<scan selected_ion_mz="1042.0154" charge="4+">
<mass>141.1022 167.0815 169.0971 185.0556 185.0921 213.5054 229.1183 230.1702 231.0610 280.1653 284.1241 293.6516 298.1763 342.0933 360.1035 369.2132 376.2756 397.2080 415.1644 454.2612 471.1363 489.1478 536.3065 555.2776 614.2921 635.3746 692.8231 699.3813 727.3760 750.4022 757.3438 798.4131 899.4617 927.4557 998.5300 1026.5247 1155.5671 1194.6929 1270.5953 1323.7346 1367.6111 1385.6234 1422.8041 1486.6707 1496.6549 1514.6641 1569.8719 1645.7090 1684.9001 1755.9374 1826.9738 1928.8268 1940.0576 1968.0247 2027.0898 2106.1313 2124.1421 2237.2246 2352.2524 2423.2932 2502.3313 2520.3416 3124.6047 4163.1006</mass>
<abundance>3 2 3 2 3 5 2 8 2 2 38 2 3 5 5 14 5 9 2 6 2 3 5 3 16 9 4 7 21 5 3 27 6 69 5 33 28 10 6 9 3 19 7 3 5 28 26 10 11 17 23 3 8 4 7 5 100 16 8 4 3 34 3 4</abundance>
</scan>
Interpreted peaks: y(1) 376.2756, y(2) 536.3065, y(3) 635.3746, y(4) 750.4022, y(6) 1194.6929, y(7) 1323.7346, y(8) 1422.8041, y(9) 1569.8719, y(10) 1684.9001, y(11) 1755.9374, y(12) 1826.9738, y(13) 1940.0576, y(14) 2027.0898, y(15) 2124.1421, y(16) 2237.2246, y(17) 2352.2524, y(18) 2423.2932, y(19) 2520.3416, b(2) 454.2612, b(3) 614.2921, b(4) 727.3760, b(5) 798.4131, b(6) 927.4557, b(7) 1026.5247, b(8) 1155.5671, b(9) 1270.5953, b(10) 1385.6234, b(11) 1514.6641, b(12) 1645.7090, b(15) 1928.8268, y(15)-18 2106.1313, y(19)-18 2502.3313, b(10)-18 1367.6111, b(11)-18 1496.6549, a(4) 699.3813, a(6) 899.4617, a(7) 998.5300, a(11) 1486.6707, int PA-28 141.1022, int PS-18 167.0815, int PA 169.0971, int PS 185.0921, int EV 229.1183, int N[Deamidated]D 231.0610, int LPS-18 280.1653, int PAD 284.1241, int LPS 298.1763, int EN[Deamidated]D-18 342.0933, int EN[Deamidated]D 360.1035, int PSLA 369.2132, int PADL 397.2080, int MPAD 415.1644, int EN[Deamidated]DE 489.1478, int PSLAAD 555.2776, intact tag 230.1702
Top hit: [TMT6plex]-SHC[Carbamidomethyl]IAEVEN[Deamidated]DEMPADLPSLAADFVESK[TMT6plex]DVC[Carbamidomethyl]K[TMT6plex]
Match confidence: 0.99
Mods: a TMT 6/10/11-plex tag on the N-terminus, carbamidomethylation on C3, deamidation on N9, a TMT 6/10/11-plex tag on K27, carbamidomethylation on C30 and a TMT 6/10/11-plex tag on K31 | Monoisotopic mass: 4164.0310 Da | Intensity explained: 96% | Bond coverage: 28 of 30 | Protein match: Albumin (ALB, P02768) | Position in protein: 311-341 | Taxon: Homo sapiens

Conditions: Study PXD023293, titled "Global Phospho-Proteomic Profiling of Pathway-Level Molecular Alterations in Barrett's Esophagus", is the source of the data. Source organism: Homo sapiens. Biopsies lysed in 8 M urea, homogenized, reduced/alkylated, trypsin digested, TMT-11plex labelled and pooled; offline reverse-phase fractionation (discovery cohort); TiO2 phosphopeptide enrichment; Easy nLC 1200 nanoflow LC on Q Exactive HF-X, HCD; MaxQuant search. The sample: material: esophageal biopsy; multiplexed: Barrett's esophagus, paired adjacent normal and non-Barrett's control biopsies. The sample was digested using trypsin. The spectra were recorded on Q Exactive HF-X. Charge deconvolution was applied to those fragments whose charge was readable.